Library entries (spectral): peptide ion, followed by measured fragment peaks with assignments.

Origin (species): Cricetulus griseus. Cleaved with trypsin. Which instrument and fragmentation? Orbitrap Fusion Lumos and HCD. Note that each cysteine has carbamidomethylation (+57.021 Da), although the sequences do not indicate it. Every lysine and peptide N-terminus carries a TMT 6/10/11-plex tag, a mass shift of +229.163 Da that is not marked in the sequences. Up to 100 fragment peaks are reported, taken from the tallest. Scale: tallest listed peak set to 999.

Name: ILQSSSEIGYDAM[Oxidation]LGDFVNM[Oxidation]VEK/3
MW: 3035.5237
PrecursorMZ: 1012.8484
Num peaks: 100
120.081 160 imm(F)
136.076 240 imm(Y)
138.055 56
155.126 42
159.092 58
169.097 31
169.134 36
173.150 45
175.119 111
175.156 33
178.258 229
178.264 279
183.149 39
186.153 49
188.160 44
193.097 67 internal GY-CO
197.128 39
199.071 51
213.087 37
219.080 42 internal AM[Oxidation]
221.092 39 internal GY
226.119 37
229.167 38
230.170 999 whole tag
233.132 48 internal M[Oxidation]L-CO
248.181 345
261.126 42 internal M[Oxidation]L
262.086 49 internal NM[Oxidation]
273.213 32
279.098 38 internal YD
286.140 54 internal LGD
301.244 55
313.244 69
315.260 133 a1
327.131 38
329.239 50
334.107 75 internal DAM[Oxidation]
336.119 62 internal GYD
343.255 245 b1
344.214 47
376.277 508 y1
386.261 40
414.245 34
433.175 45 internal M[Oxidation]LGD
449.203 55 internal IGYD
456.338 190 b2
469.761 34
473.328 45
478.767 49
487.308 52 y2-H2O
489.361 47
505.319 339 y2
515.304 32
556.402 40 a3
571.340 45
572.825 38
584.397 274 b3
604.387 224 y3
642.378 43
643.435 32 a4
659.378 33
670.433 32
671.430 131 b4
687.424 143 y4-CH4SO
689.359 80
730.430 33
740.451 60 b5-H2O
751.423 45 y4
758.462 209 b5
771.421 47
784.438 58
801.468 406 y5-CH4SO
822.440 38
827.483 115 b6-H2O
845.494 185 b6
865.466 144 y5
900.463 102
900.536 166 y6-CH4SO
913.471 31
946.541 160 a7
956.527 114 b7-H2O
964.534 65 y6
973.533 44
974.536 822 b7
1031.502 34
1047.605 121 y7-CH4SO
1059.626 58 a8
1069.614 38 b8-H2O
1087.621 364 b8
1111.600 33 y7
1144.642 318 b9
1162.632 86 y8-CH4SO
1219.653 213 y9-CH4SO
1279.709 64 a10
1283.652 70 y9
1307.705 119 b10
1332.736 62 y10-CH4SO
1422.733 229 b11
1493.771 115 b12
1576.806 33 b13-CH4SO
Est. probability: 99%

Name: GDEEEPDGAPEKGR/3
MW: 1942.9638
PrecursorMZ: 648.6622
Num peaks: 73
121.057 32
132.855 40
136.076 43
139.791 32
145.042 33
148.482 36
150.695 35
154.330 35
155.118 37
155.126 42
155.623 40
156.875 36
158.584 41
161.750 41
170.063 39
175.119 242 y1
178.260 999
178.266 112
180.093 38
184.640 40
199.142 44
202.676 40
203.635 42
205.721 44
206.678 45
230.170 279 whole tag
232.350 52
248.181 149
264.080 195
272.159 43
292.076 77
294.952 66
296.853 49
353.278 60
376.277 125
379.449 45
399.737 68 y5-NH3(2+)
402.219 64 b2
408.252 96 y5(2+)
421.117 67
443.768 63 y6(2+)
472.280 447 y7(2+)
531.259 72 b3
565.134 134
578.320 180 y9(2+)
592.473 53
631.321 189
632.307 58 a4
660.305 122 b4
701.134 83
701.802 70
726.469 50
761.353 79 a5
786.427 57
789.346 254 b5
815.493 130 y5
825.319 56
885.541 85
893.930 99
895.432 145
943.551 63 y7
1001.427 240 b7
1073.432 57
1129.479 72 b9
1138.505 83
1140.515 85
1141.510 152
1155.634 122 y9
1244.670 56
1575.279 60
1679.159 60
1734.406 78
1928.431 59
Est. probability: 99%

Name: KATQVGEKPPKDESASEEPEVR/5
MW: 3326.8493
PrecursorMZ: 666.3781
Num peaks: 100
158.093 65 y1-NH3
173.150 59
175.119 359 y1
178.262 121
227.103 151
230.170 583 whole tag
248.181 74
257.161 84 y2-NH3
274.188 999 y2
280.221 130
294.218 90 b1(2+)
315.739 96
317.203 115
329.737 88 b2(2+)
366.264 88
380.261 149 b3(2+)
430.293 134
444.290 271 b4(2+)
479.827 65
483.257 101 y4-NH3
493.825 123 b5(2+)
500.284 542 y4
501.329 73
510.660 140 b8(3+)
522.336 90 b6(2+)
549.844 410
550.095 347
582.105 107
582.356 100
586.857 141 b7(2+)
603.863 59
604.113 76
614.624 77
614.874 77
621.622 88
621.873 86
629.326 161 y5
643.381 63
643.632 96
648.389 56
657.406 72
662.776 74 p-H2O(5+)
662.977 150 p-NH3(5+)
663.176 100 p-NH3(5+) 13C
668.642 95
668.893 130
671.388 58
675.641 265
675.892 296
680.414 89
680.749 124
686.923 81
687.926 85
688.427 85
700.903 121
701.154 137
707.902 445
708.153 502
732.416 100
751.488 58
757.678 59
758.369 69 y6
764.426 205
764.676 279
765.486 172 b8(2+)
775.432 70
775.681 144
775.931 77
789.186 122
789.436 126
793.190 162
793.439 587
793.690 913
793.941 966
794.192 972
819.497 58
845.401 159 y7
851.432 110 y13(2+)
887.572 59 b4
891.156 106
899.956 379 y14(2+)
900.520 94 b17(3+)
914.819 61
916.439 90 y8
934.201 68
943.534 218 b18(3+)
966.523 81
1001.534 58
1003.470 184 y9
1004.542 60
1015.618 179
1114.502 62 y10-H2O
1132.512 334 y10
1172.704 89 b7
1173.691 81
1175.689 88
1177.694 104
1189.731 76
1247.540 104 y11
1299.628 70
Est. probability: 99%